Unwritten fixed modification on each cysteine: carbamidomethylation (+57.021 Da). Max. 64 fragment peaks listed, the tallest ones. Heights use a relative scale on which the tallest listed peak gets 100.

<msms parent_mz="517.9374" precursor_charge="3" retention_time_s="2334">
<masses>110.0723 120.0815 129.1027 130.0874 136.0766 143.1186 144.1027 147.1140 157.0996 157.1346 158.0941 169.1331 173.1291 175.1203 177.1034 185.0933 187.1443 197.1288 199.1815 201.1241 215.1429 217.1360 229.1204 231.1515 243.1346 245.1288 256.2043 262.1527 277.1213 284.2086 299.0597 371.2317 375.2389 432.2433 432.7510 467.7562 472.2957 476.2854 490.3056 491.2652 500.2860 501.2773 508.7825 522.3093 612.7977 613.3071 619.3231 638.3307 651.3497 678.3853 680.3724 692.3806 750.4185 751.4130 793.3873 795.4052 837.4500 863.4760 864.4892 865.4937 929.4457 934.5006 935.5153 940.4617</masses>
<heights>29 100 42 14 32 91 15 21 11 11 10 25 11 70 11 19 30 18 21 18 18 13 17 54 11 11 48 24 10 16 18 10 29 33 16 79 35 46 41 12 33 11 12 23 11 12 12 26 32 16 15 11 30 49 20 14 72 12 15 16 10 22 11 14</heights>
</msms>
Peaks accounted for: 175.1203 [y1 +R] | 262.1527 [y2 +S] | 375.2389 [y3 +I] | 476.2854 [y4 +T] | 680.3724 [y6 +GF] | 795.4052 [y7 +N[Deamidated]] | 612.7977 [y10 2+ +HYE] | 215.1429 [b2 +LT] | 929.4457 [b8] | 158.0941 [y1-NH3] | 245.1288 [y2-NH3] | 197.1288 [b2-H2O] | 187.1443 [a2] | 110.0723 [immonium H] | 120.0815 [immonium F] | 136.0766 [immonium Y]
Rank 1: LTIHYEN[Deamidated]GFTISR
Chance of being right: 0.99
Not ruled out: none
Elemental formula: C70H106N18O22; Precursor error: +11.2 ppm; Bonds covered: 9 of 12; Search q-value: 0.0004; Source protein: Beta-2-syntrophin (SNTB2, Q13425); Neutral mass: 1550.790 Da

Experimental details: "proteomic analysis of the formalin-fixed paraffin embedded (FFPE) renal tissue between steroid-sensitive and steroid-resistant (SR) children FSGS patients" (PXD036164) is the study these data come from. The sample was taken from Homo sapiens. Recorded for this sample: material: kidney biopsy, formalin-fixed paraffin-embedded; clinical group: focal segmental glomerulosclerosis (children). Proteins were subjected to digestion with trypsin. Tandem mass spectra were obtained on Q Exactive HF by means of HCD fragmentation.